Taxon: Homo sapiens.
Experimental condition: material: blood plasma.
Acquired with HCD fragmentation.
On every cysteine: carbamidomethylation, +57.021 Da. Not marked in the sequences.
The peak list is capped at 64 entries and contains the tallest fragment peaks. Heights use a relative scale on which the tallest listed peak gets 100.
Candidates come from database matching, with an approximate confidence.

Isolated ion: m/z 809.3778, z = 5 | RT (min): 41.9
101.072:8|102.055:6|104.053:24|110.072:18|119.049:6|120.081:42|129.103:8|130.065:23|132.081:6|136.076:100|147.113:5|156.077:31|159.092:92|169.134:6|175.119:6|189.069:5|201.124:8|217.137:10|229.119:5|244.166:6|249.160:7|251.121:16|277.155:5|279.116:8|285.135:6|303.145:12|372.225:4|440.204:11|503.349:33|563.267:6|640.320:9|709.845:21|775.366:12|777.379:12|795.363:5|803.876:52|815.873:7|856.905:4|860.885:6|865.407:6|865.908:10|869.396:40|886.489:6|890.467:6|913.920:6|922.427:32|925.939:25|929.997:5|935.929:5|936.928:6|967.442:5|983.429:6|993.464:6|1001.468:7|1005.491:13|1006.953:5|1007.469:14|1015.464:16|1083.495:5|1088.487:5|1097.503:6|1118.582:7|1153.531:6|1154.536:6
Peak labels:
| m/z | ion |
|---|---|
| 156.077 | y1 |
| 303.145 | y2 |
| 440.204 | y3 |
| 640.320 | y5 |
| 777.379 | y6 |
| 890.467 | y7 |
| 1005.491 | y8 |
| 1118.582 | y9 |
| 709.845 | y12++ |
| 775.366 | y13++ |
| 803.876 | y14++ |
| 869.396 | y15++ |
| 925.939 | y16++ |
| 1007.469 | y17++ |
| 279.116 | b2 |
| 563.267 | b5 |
| 815.873 | b15++ |
| 865.407 | b16++ |
| 922.427 | b17++ |
| 1015.464 | b18++ |
| 1153.531 | b20++ |
| 285.135 | y2-H2O |
| 795.363 | y14-NH3++ |
| 860.885 | y15-NH3++ |
| 913.920 | b17-NH3++ |
| 1006.953 | b18-NH3++ |
| 1088.487 | b19-NH3++ |
| 251.121 | a2 |
| 189.069 | int(MG) |
| 201.124 | int(TV) |
| 229.119 | int(EV) |
| 249.160 | int(YL-CO) |
| 277.155 | int(YL) |
| 101.072 | imm Q |
| 102.055 | imm E |
| 104.053 | imm M |
| 110.072 | imm H |
| 120.081 | imm F |
| 136.076 | imm Y |
| 159.092 | imm W |
| 865.908 | b16++ isotope |
Sequences that fit:
  MFGNLQGLTMHVGDEVNWYLMGMGNEIDLHTVHFH (confidence 0.99)
Intensity explained: 80%; Cleavages seen: 19 of 34; Protein match: Ceruloplasmin (CP, P00450); Taxon: Homo sapiens; Precursor neutral mass: 4041.853 Da